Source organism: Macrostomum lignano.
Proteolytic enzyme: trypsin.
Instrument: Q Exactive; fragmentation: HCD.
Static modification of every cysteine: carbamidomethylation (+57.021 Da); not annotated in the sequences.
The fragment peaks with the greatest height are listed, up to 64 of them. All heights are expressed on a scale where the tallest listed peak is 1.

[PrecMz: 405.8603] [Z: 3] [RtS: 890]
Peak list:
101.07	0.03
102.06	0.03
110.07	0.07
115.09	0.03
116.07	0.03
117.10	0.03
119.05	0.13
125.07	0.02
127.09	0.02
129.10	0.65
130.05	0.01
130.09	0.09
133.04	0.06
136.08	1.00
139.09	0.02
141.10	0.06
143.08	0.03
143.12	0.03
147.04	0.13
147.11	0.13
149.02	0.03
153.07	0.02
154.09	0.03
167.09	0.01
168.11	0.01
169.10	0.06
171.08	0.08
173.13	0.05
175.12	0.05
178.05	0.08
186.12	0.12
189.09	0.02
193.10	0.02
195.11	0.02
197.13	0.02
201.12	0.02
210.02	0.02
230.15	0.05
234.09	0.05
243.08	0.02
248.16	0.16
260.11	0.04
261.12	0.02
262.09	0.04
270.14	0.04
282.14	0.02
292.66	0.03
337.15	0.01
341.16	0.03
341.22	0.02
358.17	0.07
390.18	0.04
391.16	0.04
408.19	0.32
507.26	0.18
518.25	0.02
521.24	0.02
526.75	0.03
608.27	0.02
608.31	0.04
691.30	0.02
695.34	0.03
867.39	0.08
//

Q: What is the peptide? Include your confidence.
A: YGKGDSTVCTK (very strong, 99%)

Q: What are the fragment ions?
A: y2-NH3++ 116.07, y1-H2O 129.10, y1-NH3 130.09, Imm-C(cam) 133.04, Imm-Y 136.08, y1 147.11, internal-ST-H2O 171.08, internal-TV-CO 173.13, internal-GK 186.12, internal-ST 189.09, a2 193.10, internal-TV 201.12, y2-H2O 230.15, internal-CT-CO 234.09, y2 248.16, internal-VC 260.11, b5++ 261.12, internal-CT 262.09, internal-GKGD 358.17, y3-H2O 390.18, y3-NH3 391.16, y3 408.19, y4 507.26, b5 521.24, y10++ 526.75, b6 608.27, y5 608.31, b7-H2O 691.30, y6 695.34, y8 867.39

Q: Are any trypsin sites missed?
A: Uncut after K3; total 1.

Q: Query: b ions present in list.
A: b5 and b6.

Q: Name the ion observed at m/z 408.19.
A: m/z 408.19 is assigned as y3, that is, the last 3 residues (CTK), charge 1+.